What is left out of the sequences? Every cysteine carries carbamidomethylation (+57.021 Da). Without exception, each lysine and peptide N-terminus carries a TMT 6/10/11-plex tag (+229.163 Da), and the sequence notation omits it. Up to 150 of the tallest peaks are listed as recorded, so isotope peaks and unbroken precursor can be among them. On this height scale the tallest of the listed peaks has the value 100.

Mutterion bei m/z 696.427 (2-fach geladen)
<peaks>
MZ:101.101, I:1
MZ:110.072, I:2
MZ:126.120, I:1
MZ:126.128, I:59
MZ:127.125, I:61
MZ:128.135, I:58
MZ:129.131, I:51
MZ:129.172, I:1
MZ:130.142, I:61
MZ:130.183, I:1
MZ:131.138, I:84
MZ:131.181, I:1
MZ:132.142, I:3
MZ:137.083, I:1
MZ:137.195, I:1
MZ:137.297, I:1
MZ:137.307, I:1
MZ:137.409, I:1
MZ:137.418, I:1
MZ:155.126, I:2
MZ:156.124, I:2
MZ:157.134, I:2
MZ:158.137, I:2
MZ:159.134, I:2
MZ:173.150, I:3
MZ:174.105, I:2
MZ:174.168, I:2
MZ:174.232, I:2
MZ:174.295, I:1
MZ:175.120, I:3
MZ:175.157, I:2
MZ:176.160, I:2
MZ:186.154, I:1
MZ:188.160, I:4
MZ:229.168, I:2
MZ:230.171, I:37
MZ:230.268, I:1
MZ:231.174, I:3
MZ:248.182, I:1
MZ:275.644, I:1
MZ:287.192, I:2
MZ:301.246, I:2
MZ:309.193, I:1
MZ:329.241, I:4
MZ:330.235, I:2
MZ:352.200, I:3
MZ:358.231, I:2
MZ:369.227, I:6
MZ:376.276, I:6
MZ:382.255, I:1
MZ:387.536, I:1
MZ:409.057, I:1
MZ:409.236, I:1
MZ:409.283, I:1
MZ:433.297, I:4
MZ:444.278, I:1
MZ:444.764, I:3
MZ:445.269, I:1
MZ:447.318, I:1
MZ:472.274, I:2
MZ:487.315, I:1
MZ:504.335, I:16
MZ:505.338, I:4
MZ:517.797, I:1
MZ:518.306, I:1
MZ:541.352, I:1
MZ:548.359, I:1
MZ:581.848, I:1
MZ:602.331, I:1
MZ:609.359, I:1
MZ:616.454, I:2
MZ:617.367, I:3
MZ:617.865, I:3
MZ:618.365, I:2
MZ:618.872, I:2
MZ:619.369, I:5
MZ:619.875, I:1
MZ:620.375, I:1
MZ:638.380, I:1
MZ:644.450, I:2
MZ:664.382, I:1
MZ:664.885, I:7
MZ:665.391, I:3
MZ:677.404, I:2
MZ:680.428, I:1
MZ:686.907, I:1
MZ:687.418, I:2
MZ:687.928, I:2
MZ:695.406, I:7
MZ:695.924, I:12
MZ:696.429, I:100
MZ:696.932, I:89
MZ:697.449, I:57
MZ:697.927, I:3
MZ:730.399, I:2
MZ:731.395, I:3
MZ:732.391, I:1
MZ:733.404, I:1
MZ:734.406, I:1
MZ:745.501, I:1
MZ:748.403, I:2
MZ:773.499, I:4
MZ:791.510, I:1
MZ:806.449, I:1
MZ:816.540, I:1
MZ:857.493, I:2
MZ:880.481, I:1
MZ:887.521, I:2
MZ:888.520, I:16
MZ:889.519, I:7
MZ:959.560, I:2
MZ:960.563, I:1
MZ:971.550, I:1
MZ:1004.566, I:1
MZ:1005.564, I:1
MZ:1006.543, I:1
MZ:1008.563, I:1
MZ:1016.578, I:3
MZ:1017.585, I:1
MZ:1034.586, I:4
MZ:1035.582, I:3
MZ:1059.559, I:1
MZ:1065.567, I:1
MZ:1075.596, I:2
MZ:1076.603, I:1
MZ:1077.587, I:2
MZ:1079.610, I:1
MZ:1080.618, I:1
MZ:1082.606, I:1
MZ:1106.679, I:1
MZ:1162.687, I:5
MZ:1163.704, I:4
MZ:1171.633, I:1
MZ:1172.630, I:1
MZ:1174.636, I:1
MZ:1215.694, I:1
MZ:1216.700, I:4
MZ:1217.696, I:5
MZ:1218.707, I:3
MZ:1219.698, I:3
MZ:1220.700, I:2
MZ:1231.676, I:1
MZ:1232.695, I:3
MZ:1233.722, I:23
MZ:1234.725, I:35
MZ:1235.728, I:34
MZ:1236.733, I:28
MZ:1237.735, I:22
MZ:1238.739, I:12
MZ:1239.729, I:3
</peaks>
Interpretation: GKEDAGK (99%)
Chemical formula: C52[13C]12H109N12[15N]3O18
Share of listed intensity explained: 62%
Cleavages seen: 6 of 6
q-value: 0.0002
Taxon: Homo sapiens
Observed mass: 1390.839 Da
Marked peaks: 376.276 [y1], 433.297 [y2], 504.335 [y3], 748.403 [y5], 287.192 [b1], 644.450 [b2], 773.499 [b3], 888.520 [b4], 444.764 [b4^2], 959.560 [b5], 1016.578 [b6], 602.331 [y4-17], 730.399 [y5-18], 616.454 [a2], 745.501 [a3], 687.418 [precursor-18^2], 696.429 [precursor^2], 230.171 [intact tag], 126.120 [reporter ion], 126.128 [reporter ion], 127.125 [reporter ion], 128.135 [reporter ion], 129.131 [reporter ion], 130.142 [reporter ion], 131.138 [reporter ion], 132.142 [reporter ion+i], 231.174 [intact tag+i], 445.269 [b4^2+i], 505.338 [y3+i], 696.932 [precursor^2+i], 889.519 [b4+i], 960.563 [b5+i], 1017.585 [b6+i]

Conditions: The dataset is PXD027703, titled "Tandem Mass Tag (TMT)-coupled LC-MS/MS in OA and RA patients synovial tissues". organism=Homo sapiens. Recorded for this sample: run type: fraction series; material: synovial tissue; mixed groups: rheumatoid arthritis pools and osteoarthritis pools; extract: high pH reversed-phase peptide fraction. The proteins were cleaved with trypsin. These are HCD spectra acquired on Q Exactive.